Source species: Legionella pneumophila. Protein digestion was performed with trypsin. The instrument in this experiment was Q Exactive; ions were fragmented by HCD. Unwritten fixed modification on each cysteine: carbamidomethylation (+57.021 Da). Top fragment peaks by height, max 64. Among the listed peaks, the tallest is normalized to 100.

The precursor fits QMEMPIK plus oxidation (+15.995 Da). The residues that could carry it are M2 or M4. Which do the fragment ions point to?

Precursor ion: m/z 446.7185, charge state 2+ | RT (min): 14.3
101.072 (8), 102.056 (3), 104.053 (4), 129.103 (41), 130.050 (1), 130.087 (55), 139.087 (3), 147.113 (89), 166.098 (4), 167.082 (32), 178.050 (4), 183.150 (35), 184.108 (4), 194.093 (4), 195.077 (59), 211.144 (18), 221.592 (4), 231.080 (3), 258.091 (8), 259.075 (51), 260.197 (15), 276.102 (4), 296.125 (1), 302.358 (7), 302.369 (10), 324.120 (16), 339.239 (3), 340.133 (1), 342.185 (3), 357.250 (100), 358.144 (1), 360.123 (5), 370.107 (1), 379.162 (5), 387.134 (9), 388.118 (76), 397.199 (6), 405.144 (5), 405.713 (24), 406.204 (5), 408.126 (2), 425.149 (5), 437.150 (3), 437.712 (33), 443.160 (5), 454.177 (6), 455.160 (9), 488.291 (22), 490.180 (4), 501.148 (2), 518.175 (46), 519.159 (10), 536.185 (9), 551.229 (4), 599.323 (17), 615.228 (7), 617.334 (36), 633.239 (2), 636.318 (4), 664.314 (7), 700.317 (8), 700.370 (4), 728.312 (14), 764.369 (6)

The ion evidence from b3 at 405.144, y4 at 488.291 and y5 at 617.334 matches a modified M2 and not a modification on M4. The modification is placed on M2, which gives QM[Oxidation]EMPIK.

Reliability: very strong
Annotation: 101.072 is a1, 102.056 is imm E, 104.053 is imm M, 129.103 is y1-H2O, 130.087 is y1-NH3, 147.113 is y1, 183.150 is internal PI-CO, 211.144 is internal PI, 258.091 is b2-H2O, 259.075 is b2-NH3, 260.197 is y2, 276.102 is b2, 339.239 is y3-H2O, 340.133 is internal EMP-H2O, 342.185 is internal MPI, 357.250 is y3, 358.144 is internal EMP, 387.134 is b3-H2O, 388.118 is b3-NH3, 405.144 is b3, 408.126 is internal M[Oxidation]EM, 437.712 is p-H2O²⁺, 488.291 is y4, 518.175 is b4-H2O, 519.159 is b4-NH3, 536.185 is b4, 599.323 is y5-H2O, 615.228 is b5-H2O, 617.334 is y5, 633.239 is b5, 700.370 is y6-CH4SO, 728.312 is b6-H2O, 764.369 is y6